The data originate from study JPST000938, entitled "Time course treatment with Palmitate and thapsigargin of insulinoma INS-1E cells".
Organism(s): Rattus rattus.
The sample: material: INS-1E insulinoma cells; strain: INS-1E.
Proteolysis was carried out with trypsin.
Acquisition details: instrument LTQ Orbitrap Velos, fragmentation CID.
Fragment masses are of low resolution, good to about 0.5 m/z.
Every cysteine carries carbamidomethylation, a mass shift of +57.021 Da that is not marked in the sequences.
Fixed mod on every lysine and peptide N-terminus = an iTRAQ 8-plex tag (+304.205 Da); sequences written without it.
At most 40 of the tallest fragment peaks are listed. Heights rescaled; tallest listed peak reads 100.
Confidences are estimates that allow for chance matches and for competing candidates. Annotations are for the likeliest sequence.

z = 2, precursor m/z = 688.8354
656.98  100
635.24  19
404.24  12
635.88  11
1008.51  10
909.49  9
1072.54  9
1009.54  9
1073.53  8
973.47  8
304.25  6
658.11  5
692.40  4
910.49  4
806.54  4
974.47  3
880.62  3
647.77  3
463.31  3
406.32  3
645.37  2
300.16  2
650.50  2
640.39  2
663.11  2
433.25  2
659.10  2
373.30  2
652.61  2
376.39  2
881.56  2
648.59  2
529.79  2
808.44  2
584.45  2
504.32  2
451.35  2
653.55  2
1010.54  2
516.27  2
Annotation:
304.25 y2 +ER
433.25 y3 +E
973.47 y7
404.24 b1 +V
692.40 y5-NH3
650.50 b3-H2O
376.39 a1
640.39 a3
974.47 y7 iso1
Rank 1: VTYM(ox)EEER (strong, 90%)
Modified residues: oxidation on M4; Chemical formula: C51[13C]7H93N14[15N]O21S; Explained intensity: 15%; Bond coverage: 3 of 7; Protein match: Heat shock 70 kDa protein 4 (Hspa4, O88600); Protein positions: 103-110; Neutral mass: 1375.656 Da; Order not shown by the fragments: T2-E5, E7-R8